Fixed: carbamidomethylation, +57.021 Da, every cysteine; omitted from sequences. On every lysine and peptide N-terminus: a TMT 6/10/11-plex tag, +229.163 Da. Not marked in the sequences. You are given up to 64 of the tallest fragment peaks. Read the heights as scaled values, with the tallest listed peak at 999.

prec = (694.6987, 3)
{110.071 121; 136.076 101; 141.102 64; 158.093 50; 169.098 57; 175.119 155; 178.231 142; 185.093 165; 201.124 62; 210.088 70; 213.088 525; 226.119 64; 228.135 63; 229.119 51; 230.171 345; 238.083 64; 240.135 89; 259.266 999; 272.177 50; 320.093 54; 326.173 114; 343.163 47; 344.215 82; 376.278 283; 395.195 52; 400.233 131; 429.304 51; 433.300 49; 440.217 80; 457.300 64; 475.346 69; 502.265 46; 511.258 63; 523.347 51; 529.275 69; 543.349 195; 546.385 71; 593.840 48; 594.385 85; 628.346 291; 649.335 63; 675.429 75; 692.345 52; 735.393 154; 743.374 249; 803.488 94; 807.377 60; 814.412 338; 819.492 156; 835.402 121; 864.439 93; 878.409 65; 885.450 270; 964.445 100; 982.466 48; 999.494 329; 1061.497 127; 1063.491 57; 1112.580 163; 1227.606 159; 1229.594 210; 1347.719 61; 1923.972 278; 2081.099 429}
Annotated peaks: 230.171 is cleaved tag, 819.492 is y5, 175.119 is y1, 735.393 is b4, 136.076 is imm. Y, 864.439 is b5, 344.215 is b1, 457.300 is b2, 1347.719 is y10, 429.304 is a2, 158.093 is y1-17
Suggested sequence: NLYDEVNADESAKR
Match confidence: good, 90%
Modified residues: only the fixed ones; Share of listed intensity explained: 15%; Bonds covered: 6 of 13; Protein match: UPF0342 protein YheA (yheA, O07542); Location: 27-40

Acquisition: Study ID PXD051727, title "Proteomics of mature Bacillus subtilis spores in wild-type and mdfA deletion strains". Species sampled: Bacillus subtilis PY79. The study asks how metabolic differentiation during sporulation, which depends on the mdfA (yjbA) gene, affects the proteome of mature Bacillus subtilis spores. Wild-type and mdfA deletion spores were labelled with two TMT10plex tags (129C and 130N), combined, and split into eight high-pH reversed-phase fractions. The sample: strain: PY79; material: mature spores; extract: high pH reversed-phase peptide fraction; fraction: 1. The enzyme used for digestion was trypsin. Acquisition was done on Orbitrap Fusion.